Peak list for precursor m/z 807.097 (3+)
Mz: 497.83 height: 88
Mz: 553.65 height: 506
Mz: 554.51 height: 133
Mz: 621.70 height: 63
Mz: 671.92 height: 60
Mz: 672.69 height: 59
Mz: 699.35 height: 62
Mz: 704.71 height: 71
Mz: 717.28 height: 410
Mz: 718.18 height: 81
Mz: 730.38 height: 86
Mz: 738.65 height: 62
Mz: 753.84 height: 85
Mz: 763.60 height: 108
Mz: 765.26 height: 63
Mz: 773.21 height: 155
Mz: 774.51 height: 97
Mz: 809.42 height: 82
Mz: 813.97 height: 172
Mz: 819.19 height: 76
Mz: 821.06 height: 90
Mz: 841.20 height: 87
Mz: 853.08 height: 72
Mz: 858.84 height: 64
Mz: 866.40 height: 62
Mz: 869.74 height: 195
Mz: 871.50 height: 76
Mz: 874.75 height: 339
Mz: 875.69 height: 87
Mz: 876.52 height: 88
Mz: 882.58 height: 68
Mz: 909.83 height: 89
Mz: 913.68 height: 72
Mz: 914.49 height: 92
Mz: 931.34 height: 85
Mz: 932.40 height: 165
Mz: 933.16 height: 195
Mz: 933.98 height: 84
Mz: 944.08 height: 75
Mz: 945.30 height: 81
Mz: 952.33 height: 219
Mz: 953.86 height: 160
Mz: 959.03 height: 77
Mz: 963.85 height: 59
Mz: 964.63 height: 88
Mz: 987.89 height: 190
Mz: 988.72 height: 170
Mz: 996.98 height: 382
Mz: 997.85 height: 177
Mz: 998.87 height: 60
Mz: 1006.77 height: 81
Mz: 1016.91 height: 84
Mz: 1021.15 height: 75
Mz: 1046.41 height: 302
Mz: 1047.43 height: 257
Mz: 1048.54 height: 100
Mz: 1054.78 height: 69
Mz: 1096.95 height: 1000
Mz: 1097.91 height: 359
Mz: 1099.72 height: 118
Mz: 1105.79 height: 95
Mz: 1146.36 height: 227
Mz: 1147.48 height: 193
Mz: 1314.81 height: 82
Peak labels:
y8	1006.77
y9	1105.79
y9(2+)	553.65
y12(2+)	717.28
y13(2+)	774.51
y15(2+)	874.75
y16(2+)	932.40
y17(2+)	996.98
y18(2+)	1046.41
y19(2+)	1096.95
y20(2+)	1146.36
b12	1314.81
Match: KVTVEDLSDVLDVPRSTVQYR
Posterior probability: 99%
Monoisotopic mass: 2418.2755 Da | Share of listed intensity explained: 40% | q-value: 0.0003 | Order taken from the database: L7-S8, V10-D12, P14-R21

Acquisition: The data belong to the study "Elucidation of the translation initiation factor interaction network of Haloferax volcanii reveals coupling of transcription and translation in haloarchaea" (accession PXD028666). The biological source of the sample is Haloferax volcanii. The sample: material: cytoplasmic extract, nickel affinity eluate; extract: His6-tag co-affinity isolation, tryptic digest. The protease used was trypsin. Tandem mass spectra were obtained on LTQ Orbitrap Velos by means of CID fragmentation. Low-resolution MS/MS; allow 0.5 m/z on fragment masses.